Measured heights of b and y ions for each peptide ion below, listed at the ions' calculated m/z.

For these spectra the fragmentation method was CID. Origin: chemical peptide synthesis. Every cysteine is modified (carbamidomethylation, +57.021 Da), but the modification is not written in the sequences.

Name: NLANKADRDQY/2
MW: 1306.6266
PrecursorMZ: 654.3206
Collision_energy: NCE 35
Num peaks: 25
228.13 19 b2
271.16 2 b5++
299.17 16 b3
310.14 12 y2
348.65 2 y5++
413.21 8 b4
425.17 4 y3
442.24 4 b8++
448.22 9 y7++
499.75 40 b9++
505.24 23 y8++
541.31 38 b5
563.78 100 b10++
581.27 46 y4
597.30 25 y10++
612.35 14 b6
696.29 31 y5
727.37 29 b7
767.33 86 y6
883.47 9 b8
895.43 38 y7
998.50 56 b9
1009.47 55 y8
1080.51 43 y9
1126.56 1 b10

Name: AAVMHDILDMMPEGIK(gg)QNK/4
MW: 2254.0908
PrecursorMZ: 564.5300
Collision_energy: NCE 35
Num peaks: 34
242.15 1 b3
369.68 1 b7++
372.72 1 y5++
389.21 1 y3
401.23 2 y6++
426.23 5 b8++
430.55 1 y10+++
468.89 3 y11+++
483.74 5 b9++
506.59 5 y12+++
510.25 1 b5
514.28 27 y8++
544.28 8 y13+++
549.26 5 b10++
579.80 8 y9++
614.78 2 b11++
622.97 2 b16+++
625.28 2 b6
628.31 4 y15+++
631.35 2 y4
645.32 10 y10++
671.99 11 y16+++
702.83 20 y11++
703.67 19 b18+++
705.01 100 y17+++
728.69 8 y18+++
738.36 9 b7
756.34 1 b14++
759.38 6 y12++
801.46 1 y6
851.44 2 b8
966.47 1 b9
1027.55 3 y8
1097.51 1 b10

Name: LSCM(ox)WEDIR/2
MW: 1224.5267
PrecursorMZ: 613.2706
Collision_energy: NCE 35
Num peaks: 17
175.12 3 y1
201.12 3 b2
288.20 84 y2
361.15 5 b3
403.23 21 y3
508.19 14 b4
513.21 100 y7++
532.27 19 y4
556.73 41 y8++
694.27 5 b5
718.35 33 y5
823.31 14 b6
865.39 26 y6
938.34 53 b7
1025.42 14 y7
1051.42 10 b8
1112.45 7 y8

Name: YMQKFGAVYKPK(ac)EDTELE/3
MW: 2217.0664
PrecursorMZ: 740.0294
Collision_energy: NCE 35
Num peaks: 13
261.14 4 y2
544.77 2 b9++
608.81 6 b10++
647.31 12 y10++
806.91 5 b13++
864.43 4 b14++
914.95 6 b15++
925.46 2 b8
962.49 2 y16++
979.47 100 b16++
1002.46 3 y8
1036.01 70 b17++
1088.52 2 b9

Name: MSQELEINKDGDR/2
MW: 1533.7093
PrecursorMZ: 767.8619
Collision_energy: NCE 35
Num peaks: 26
290.15 1 y2
347.14 74 b3
409.21 2 y7++
462.19 43 y4
473.73 2 y8++
476.18 19 b4
530.28 6 y9++
589.27 13 b5
590.29 28 y5
594.78 7 b10++
658.83 26 y11++
680.81 3 b12++
702.34 54 y12++
704.33 95 y6
718.31 21 b6
817.42 84 y7
831.39 12 b7
945.43 4 b8
946.46 93 y8
1059.54 68 y9
1073.53 3 b9
1188.56 100 b10
1245.58 2 b11
1316.64 3 y11
1360.60 36 b12
1403.68 2 y12

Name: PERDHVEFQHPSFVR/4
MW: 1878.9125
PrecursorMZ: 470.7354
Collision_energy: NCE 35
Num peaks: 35
175.12 8 y1
227.10 1 b2
249.62 4 b4++
274.19 2 y2
303.17 100 y5++
318.15 14 b5++
339.85 1 y8+++
367.68 14 b6++
371.70 5 y6++
380.18 2 b9+++
383.20 1 b3
421.26 15 y3
425.87 18 b10+++
432.20 9 b7++
435.73 1 y7++
458.22 5 b11+++
461.57 61 y11+++
487.23 2 b12+++
498.23 6 b4
505.74 5 b8++
508.29 25 y4
509.27 22 y8++
551.95 7 y13+++
569.77 31 b9++
573.79 33 y9++
594.96 7 y14+++
605.34 32 y5
623.32 12 y10++
635.29 14 b5
638.30 68 b10++
691.85 4 y11++
734.36 2 b6
742.40 3 y6
863.40 1 b7
1138.53 5 b9

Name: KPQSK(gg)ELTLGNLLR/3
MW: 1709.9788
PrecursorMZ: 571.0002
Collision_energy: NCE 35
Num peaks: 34
175.12 8 y1
221.13 3 b4++
226.15 15 b2
258.17 2 y4++
288.20 12 y2
342.20 3 b5++
343.22 9 y6++
354.21 17 b3
393.75 9 y7++
401.29 11 y3
406.72 13 b6++
441.25 18 b4
450.29 8 y8++
463.26 83 b7++
513.78 86 b8++
514.81 29 y9++
515.33 36 y4
572.35 5 y5
598.84 27 b10++
635.88 3 y10++
655.86 6 b11++
679.39 7 y11++
683.38 13 b5
685.44 100 y6
712.40 15 b12++
743.42 3 y12++
768.94 19 b13++
786.48 79 y7
791.95 26 y13++
812.43 14 b6
899.57 11 y8
925.51 20 b7
1026.56 5 b8
1028.61 2 y9